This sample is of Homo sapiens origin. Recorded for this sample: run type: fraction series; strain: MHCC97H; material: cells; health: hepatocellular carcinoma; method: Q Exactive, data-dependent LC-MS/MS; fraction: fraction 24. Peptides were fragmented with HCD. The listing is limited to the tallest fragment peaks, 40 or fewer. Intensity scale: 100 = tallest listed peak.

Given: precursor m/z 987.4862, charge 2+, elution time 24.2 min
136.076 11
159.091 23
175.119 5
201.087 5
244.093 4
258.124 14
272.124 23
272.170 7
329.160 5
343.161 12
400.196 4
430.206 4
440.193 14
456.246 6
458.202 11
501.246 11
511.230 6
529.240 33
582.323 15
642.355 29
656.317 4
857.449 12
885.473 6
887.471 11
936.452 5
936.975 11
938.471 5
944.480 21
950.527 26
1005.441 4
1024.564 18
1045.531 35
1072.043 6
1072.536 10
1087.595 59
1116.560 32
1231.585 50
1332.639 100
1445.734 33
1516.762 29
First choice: EAAWAITN[Deamidated]ATSGGTPEQIR
Confidence in the match: 99%
Calculated mass: 1972.9490 Da
Measured neutral mass: 1972.958 Da
Peak identities: 159.091: immonium W, 175.119: y1, 201.087: b2, 258.124: internal AW, 272.124: b3, 329.160: internal AAW, 400.196: internal AAWA, 430.206: a4, 440.193: b4-H2O, 458.202: b4, 501.246: a5, 511.230: b5-H2O, 529.240: b5, 642.355: y5, 857.449: y8, 944.480: y9, 1045.531: y10, 1116.560: y11, 1231.585: y12, 1332.639: y13, 1445.734: y14, 1516.762: y15